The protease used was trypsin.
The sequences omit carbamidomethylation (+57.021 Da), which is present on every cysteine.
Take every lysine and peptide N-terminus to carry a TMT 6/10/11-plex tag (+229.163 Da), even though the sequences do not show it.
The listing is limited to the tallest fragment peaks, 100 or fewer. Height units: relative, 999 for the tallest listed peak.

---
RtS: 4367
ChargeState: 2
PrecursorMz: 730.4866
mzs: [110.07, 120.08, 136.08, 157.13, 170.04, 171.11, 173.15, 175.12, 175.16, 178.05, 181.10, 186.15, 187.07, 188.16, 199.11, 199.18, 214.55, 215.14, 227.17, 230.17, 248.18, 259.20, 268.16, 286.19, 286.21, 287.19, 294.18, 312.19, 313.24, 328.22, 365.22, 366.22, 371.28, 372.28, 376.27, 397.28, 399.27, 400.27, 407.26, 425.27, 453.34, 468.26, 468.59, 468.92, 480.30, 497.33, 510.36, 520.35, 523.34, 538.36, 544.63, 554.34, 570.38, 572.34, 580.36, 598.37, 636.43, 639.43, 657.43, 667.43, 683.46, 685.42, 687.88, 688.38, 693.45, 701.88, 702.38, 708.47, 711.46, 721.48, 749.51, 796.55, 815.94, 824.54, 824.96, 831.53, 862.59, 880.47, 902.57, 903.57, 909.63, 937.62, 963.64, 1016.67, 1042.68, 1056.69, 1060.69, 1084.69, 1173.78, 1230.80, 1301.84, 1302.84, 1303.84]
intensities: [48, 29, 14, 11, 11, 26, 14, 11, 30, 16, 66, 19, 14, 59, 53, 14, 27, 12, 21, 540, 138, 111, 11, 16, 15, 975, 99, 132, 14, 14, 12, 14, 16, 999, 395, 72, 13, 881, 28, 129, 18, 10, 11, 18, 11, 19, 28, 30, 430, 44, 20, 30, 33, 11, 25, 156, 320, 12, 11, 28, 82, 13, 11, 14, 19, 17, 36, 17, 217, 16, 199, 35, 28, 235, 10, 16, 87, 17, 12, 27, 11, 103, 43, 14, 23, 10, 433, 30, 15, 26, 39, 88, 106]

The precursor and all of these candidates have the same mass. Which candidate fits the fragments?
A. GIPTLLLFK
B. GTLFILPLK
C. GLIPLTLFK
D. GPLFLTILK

Choice A (GIPTLLLFK).

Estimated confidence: firm, 99%
Labelled peaks:
- 376.27: y1
- 523.34: y2
- 636.43: y3
- 749.51: y4
- 862.59: y5
- 963.64: y6
- 1060.69: y7
- 1173.78: y8
- 287.19: b1
- 400.27: b2
- 497.33: b3
- 598.37: b4
- 711.46: b5
- 824.54: b6
- 937.62: b7
- 1084.69: b8
- 1042.68: y7-H2O
- 580.36: b4-H2O
- 693.45: b5-H2O
- 259.20: a1
- 372.28: a2
- 570.38: a4
- 683.46: a5
- 796.55: a6
- 909.63: a7
- 1056.69: a8
- 721.48: precursor-H2O²⁺
- 171.11: internal-PT-CO
- 181.10: internal-PT-H2O
- 199.11: internal-PT
- 199.18: internal-LL-CO
- 215.14: internal-TL
- 227.17: internal-LL
- 294.18: internal-IPT-H2O
- 312.19: internal-IPT
- 328.22: internal-TLL
- 425.27: internal-IPTL
- 538.36: internal-PTLLL
- 685.42: internal-PTLLLF
- 120.08: Imm-F
- 230.17: cleaved tag